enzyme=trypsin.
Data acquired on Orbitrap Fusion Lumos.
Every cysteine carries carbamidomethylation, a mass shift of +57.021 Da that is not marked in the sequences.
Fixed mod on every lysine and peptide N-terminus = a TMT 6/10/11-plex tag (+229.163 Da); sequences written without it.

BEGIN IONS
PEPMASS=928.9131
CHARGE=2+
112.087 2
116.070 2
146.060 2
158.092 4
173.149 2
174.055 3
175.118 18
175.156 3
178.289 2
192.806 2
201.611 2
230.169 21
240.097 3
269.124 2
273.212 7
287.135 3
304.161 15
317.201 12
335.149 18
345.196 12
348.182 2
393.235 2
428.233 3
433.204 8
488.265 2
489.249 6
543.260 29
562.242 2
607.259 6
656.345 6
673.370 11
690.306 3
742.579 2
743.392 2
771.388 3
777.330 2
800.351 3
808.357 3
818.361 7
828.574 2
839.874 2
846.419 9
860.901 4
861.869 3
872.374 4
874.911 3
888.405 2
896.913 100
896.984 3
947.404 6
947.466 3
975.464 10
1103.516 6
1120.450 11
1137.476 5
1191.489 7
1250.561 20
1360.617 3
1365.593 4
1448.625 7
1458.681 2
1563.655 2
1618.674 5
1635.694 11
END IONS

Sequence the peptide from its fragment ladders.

For the precursor at m/z 928.9131 in charge state 2+, the neutral mass is 1855.812 Da.

The y ladder begins at 19.018 (water plus a proton) and is read from the C-terminus:
y1 175.118: +156.100 = R
y2 304.161: +129.043 = E
y3 433.204: +129.043 = E
y4 562.242: +129.038 = E
y5 690.306: +128.064 = Q
y6 818.361: +128.055 = Q
y7 947.404: +129.043 = E
y8 1137.476: +190.072 = W(+3.99)
y9 1250.561: +113.085 = L/I
y10 1365.593: +115.032 = D
Subtracting the last y ion from MH+: 491.23 = a gap that could be D + M(+15.99), or M + M, after taking off the terminal +229.16

Beginning at a proton (1.007), read the b ions from the N-terminus:
b1 345.196: +344.189 = D with the terminal +229.16
b3 607.259: +262.063 = a gap that could be D + M(+15.99), or M + M

From b 345.196, y 1365.593 and the neutral mass: 147.04 = M(+15.99)

DM[+15.9949]DLW[+3.9949]EQQEEER matches; calculated mass 1855.810 Da. The mass differences alone cannot distinguish L from I.

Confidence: 0.90
Peak annotations: 175.118 (y(1) +R), 304.161 (y(2) +E), 433.204 (y(3) +E), 562.242 (y(4) +E), 690.306 (y(5) +Q), 818.361 (y(6) +Q), 947.404 (y(7) +E), 1137.476 (y(8) +W[+3.9949]), 1250.561 (y(9) +L), 1365.593 (y(10) +D), 345.196 (b(1) +D), 607.259 (b(3) +M[+15.9949]D), 158.092 (y(1)-NH3), 287.135 (y(2)-NH3), 800.351 (y(6)-H2O), 1120.450 (y(8)-NH3), 1448.625 (y(11)-CH4SO), 428.233 (b(2)-CH4SO), 543.260 (b(3)-CH4SO), 656.345 (b(4)-CH4SO), 846.419 (b(5)-CH4SO), 975.464 (b(6)-CH4SO), 1103.516 (b(7)-CH4SO), 1360.617 (b(9)-CH4SO), 317.201 (a(1)), 896.913 (precursor-CH4SO²⁺), 112.087 (immonium R-NH3), 230.169 (intact tag)